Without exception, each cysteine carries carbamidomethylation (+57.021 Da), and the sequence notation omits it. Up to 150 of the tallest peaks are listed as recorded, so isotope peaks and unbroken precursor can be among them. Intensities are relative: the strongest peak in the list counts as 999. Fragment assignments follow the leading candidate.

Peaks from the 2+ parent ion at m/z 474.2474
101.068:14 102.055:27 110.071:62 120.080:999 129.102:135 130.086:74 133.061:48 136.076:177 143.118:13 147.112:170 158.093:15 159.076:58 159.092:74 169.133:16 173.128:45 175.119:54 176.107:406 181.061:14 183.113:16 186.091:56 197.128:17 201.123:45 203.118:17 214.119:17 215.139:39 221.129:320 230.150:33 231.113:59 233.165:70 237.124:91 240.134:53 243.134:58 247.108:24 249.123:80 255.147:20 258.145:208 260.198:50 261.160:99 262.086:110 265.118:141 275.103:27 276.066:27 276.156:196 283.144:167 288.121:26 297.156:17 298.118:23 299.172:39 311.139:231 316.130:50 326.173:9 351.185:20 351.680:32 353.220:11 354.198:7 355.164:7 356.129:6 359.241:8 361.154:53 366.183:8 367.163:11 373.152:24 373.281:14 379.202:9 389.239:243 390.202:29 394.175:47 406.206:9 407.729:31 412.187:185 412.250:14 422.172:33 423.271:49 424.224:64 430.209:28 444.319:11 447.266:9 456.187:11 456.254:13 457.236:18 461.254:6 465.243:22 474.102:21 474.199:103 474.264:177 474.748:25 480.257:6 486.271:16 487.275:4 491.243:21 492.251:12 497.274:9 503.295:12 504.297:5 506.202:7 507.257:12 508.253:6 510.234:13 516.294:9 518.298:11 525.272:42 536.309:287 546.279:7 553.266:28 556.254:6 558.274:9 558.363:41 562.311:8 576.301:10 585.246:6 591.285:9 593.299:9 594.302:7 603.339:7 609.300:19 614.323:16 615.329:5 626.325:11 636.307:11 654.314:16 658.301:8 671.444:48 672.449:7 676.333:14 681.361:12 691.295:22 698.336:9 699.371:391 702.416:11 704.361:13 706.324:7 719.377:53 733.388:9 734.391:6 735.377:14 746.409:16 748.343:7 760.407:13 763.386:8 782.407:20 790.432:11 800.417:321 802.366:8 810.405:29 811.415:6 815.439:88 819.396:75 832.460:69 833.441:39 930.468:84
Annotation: y1 +K 147.112; y2 +E 276.156; y3 +L 389.239; y4 +F 536.309; y5 +Y 699.371; y6 +T 800.417; b2 +FT 249.123; b3 +Y 412.187; y1-H2O 129.102; y1-NH3 130.086; y2-H2O 258.145; y4-H2O 518.298; y5-H2O 681.361; y6-H2O 782.407; b2-H2O 231.113; b3-H2O 394.175; a2 221.129; p-H2O^2 465.243; LE-CO internal 215.139; FL-CO internal 233.165; TY-CO internal 237.124; LE internal 243.134; TY-H2O internal 247.108; FL internal 261.160; TY internal 265.118; YF-CO internal 283.144; YF internal 311.139; FLE internal 390.202; YFL internal 424.224; TYFL internal 525.272; YFLE internal 553.266; Imm-E 102.055; Imm-F 120.080; Imm-Y 136.076
Assignment: FTYFLEK (confidence 0.99)
Bonds covered: 6 of 6
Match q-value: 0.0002
Precursor neutral mass: 946.480 Da
Order not fixed by the main ion series: none

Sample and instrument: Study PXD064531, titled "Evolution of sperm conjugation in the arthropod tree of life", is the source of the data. Conditions of this sample: organism: Cuerna striata; material: spermatostyles (pooled from several males); extract: SDS-PAGE gel slice, in-gel tryptic digest; fraction: gel slice 3. Digest: trypsin. Analysis was carried out on Orbitrap Fusion Lumos.